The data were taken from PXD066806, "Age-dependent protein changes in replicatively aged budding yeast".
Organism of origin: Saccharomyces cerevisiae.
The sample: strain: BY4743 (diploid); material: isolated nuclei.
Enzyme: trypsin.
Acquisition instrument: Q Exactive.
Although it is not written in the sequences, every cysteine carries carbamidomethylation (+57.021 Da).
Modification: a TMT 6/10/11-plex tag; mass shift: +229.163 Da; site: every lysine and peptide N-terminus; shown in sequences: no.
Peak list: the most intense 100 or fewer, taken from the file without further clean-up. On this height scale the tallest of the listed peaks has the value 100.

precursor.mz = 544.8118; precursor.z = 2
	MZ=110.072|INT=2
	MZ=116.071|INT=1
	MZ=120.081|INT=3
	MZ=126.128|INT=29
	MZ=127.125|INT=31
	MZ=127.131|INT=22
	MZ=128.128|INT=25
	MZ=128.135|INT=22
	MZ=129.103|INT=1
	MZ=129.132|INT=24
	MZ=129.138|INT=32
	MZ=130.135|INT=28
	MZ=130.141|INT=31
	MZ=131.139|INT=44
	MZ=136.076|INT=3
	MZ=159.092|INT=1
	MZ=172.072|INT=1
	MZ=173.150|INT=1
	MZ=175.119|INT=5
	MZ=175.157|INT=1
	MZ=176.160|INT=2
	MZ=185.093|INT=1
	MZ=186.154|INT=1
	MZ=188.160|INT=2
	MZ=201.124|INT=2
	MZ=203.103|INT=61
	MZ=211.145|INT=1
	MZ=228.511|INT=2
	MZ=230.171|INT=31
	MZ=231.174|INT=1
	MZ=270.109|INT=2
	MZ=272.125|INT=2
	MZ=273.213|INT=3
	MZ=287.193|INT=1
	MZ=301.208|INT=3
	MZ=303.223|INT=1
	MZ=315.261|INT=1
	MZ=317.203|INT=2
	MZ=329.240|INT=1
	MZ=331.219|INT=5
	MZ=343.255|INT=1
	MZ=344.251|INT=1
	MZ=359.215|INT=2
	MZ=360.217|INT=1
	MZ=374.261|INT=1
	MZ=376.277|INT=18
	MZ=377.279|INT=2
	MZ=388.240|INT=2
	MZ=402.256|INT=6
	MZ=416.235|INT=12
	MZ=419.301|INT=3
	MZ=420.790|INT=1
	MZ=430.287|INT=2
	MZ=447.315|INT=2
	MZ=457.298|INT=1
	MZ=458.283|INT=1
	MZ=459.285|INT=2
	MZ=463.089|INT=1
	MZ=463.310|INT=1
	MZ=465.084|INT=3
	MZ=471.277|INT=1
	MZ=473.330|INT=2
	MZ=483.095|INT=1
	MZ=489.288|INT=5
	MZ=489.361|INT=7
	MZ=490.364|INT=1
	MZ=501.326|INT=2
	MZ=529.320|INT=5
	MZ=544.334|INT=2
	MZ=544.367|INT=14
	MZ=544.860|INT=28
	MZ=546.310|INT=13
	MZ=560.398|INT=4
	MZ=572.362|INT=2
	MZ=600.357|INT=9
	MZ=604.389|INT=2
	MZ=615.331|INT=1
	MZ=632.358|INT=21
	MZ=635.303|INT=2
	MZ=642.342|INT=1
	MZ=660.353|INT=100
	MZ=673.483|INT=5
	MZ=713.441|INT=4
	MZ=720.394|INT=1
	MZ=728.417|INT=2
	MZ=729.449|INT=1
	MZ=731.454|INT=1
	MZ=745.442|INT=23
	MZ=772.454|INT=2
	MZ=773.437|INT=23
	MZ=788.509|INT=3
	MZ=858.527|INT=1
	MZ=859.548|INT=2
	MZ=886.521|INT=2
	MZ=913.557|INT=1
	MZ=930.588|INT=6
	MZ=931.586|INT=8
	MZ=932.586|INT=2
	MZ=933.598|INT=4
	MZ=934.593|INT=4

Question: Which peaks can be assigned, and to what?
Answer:
tag reporter: 126.128
tag reporter: 127.125
tag reporter: 127.131
tag reporter: 128.128
tag reporter: 128.135
tag reporter: 129.132
tag reporter: 129.138
tag reporter: 130.135
tag reporter: 130.141
tag reporter: 131.139
internal-GN: 172.072
y2-H2O: 185.093
y2: 203.103
internal-IP: 211.145
intact tag: 230.171
intact tag M+1: 231.174
a1: 303.223
b1: 331.219
a2: 374.261
b2: 402.256
b3-H2O: 471.277
b3: 489.288
a5: 632.358
b5-H2O: 642.342
b5: 660.353
a6: 745.442
b6: 773.437
a7: 858.527
b7: 886.521

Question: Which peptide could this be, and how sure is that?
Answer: TASGNIIPS - 0.98

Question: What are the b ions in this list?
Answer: b1, b2, b3, b5, b6 and b7.

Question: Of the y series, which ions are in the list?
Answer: y2.

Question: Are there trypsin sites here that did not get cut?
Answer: No site was missed.